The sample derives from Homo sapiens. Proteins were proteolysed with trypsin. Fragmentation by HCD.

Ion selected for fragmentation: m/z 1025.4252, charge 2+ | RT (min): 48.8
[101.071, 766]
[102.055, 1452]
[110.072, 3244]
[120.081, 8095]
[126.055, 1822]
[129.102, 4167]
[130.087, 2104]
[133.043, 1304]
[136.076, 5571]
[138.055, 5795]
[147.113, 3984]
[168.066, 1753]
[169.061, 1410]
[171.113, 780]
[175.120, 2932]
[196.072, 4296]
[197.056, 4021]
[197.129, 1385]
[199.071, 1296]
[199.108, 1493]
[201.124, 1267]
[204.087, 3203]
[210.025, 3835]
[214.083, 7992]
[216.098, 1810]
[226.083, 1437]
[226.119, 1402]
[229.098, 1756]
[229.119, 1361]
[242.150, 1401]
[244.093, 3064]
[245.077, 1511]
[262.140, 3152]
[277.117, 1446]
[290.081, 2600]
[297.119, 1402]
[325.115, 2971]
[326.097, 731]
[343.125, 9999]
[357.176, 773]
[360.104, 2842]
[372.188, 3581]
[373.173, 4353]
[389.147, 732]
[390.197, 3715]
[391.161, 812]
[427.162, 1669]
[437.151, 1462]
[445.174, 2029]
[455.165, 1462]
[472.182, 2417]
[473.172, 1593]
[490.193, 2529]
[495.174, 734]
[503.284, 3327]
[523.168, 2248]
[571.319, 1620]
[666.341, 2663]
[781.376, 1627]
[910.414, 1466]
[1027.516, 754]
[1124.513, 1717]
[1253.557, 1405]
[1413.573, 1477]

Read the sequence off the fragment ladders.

The 2+ precursor ion, m/z 1025.4252, has neutral mass 2048.836 Da.

Reading the y ions from the C-terminus, with water plus a proton (19.018) as the start:
y1 147.113: +128.095 = K
y2 262.140: +115.027 = D
y3 390.197: +128.057 = Q
y4 503.284: +113.087 = L/I
y5 666.341: +163.057 = Y
y6 781.376: +115.035 = D
y7 910.414: +129.038 = E
y9 1124.513: +214.099 = a gap, perhaps D + V
y10 1253.557: +129.044 = E
y11 1413.573: +160.016 = C(+57.02)
Spacing between the final y ion and MH+: 636.27 = a gap of unknown composition

Starting from a proton (1.007), the b series reads from the N-terminus:
b? 214.083: +213.076 = a gap of unknown composition
b? 343.125: +129.042 = E
b? 490.193: +147.068 = F

Given the precursor mass, the b ion at 490.193 and the y ion at 1413.573 break bonds that are 147.08 apart: F

Sequence with mass gaps: [gap 213.076]EFFC[Carbamidomethyl]E[gap 214.099]EDYLQDK. L = Leu or Ile.

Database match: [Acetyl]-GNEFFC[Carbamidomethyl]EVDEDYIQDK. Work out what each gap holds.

- [Acetyl]-GN: calculated 213.075, observed 213.076
- VD: calculated 214.095, observed 214.099
Whole peptide: calculated 2048.831 Da, measured 2048.836.

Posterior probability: 99%
Peak assignments:
- 101.071: immonium Q
- 102.055: immonium E
- 120.081: immonium F
- 129.102: y1-H2O
- 130.087: y1-NH3
- 133.043: immonium C(cam)
- 136.076: immonium Y
- 147.113: y1
- 196.072: b2-H2O
- 197.056: b2-NH3
- 201.124: int EV-CO
- 214.083: b2
- 216.098: int NE-CO
- 226.083: int NE-H2O
- 229.119: int EV
- 242.150: int IQ
- 244.093: int NE
- 245.077: int DE
- 262.140: y2
- 277.117: int EF
- 290.081: int C[Carbamidomethyl]E
- 325.115: b3-H2O
- 326.097: b3-NH3
- 343.125: b3
- 357.176: int IQD
- 360.104: int DED
- 372.188: y3-H2O
- 373.173: y3-NH3
- 389.147: int C[Carbamidomethyl]EV
- 390.197: y3
- 391.161: int NEF
- 437.151: int FC[Carbamidomethyl]E
- 472.182: b4-H2O
- 473.172: b4-NH3
- 490.193: b4
- 503.284: y4
- 523.168: int DEDY
- 666.341: y5
- 781.376: y6
- 910.414: y7
- 1124.513: y9
- 1253.557: y10
- 1413.573: y11